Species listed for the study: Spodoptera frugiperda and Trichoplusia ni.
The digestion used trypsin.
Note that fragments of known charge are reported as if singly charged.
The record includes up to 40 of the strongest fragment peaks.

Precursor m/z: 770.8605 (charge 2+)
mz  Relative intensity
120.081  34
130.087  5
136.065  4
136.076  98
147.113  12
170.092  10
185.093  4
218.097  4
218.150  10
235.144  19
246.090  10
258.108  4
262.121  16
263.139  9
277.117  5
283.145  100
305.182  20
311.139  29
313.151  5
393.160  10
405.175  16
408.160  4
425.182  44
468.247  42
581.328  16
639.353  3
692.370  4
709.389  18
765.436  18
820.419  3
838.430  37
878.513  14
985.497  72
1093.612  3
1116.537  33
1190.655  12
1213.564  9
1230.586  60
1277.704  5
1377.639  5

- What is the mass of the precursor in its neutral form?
  Evaluating 2 × (m/z − 1.00728) gives 1539.706 Da.

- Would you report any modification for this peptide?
  No, there is none to report.

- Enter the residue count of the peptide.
  12 residues long.

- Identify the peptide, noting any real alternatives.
  YFNMFEQIYSAK
ID confidence: confident
Runners-up: none

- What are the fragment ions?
  147.113 is y1 | 218.150 is y2 | 305.182 is y3 | 468.247 is y4 | 581.328 is y5 | 709.389 is y6 | 838.430 is y7 | 985.497 is y8 | 1116.537 is y9 | 1230.586 is y10 | 1377.639 is y11 | 311.139 is b2 | 425.182 is b3 | 130.087 is y1-NH3 | 820.419 is y7-H2O | 1213.564 is y10-NH3 | 408.160 is b3-NH3 | 283.145 is a2 | 218.097 is int. NM-CO | 246.090 is int. NM | 258.108 is int. EQ | 262.121 is int. FN | 277.117 is int. FE | 393.160 is int. FNM | 405.175 is int. FEQ | 120.081 is immonium F | 136.076 is immonium Y

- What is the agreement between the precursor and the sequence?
  Against the calculated m/z of 770.8607, the error is -0.2 ppm.

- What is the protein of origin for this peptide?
  Uncharacterized protein LOC113498285 (LOC113498285, A0A7E5W162, Trichoplusia ni), residues 738 to 749.

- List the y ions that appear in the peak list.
  y1, y2, y3, y4, y5, y6, y7, y8, y9, y10 and y11.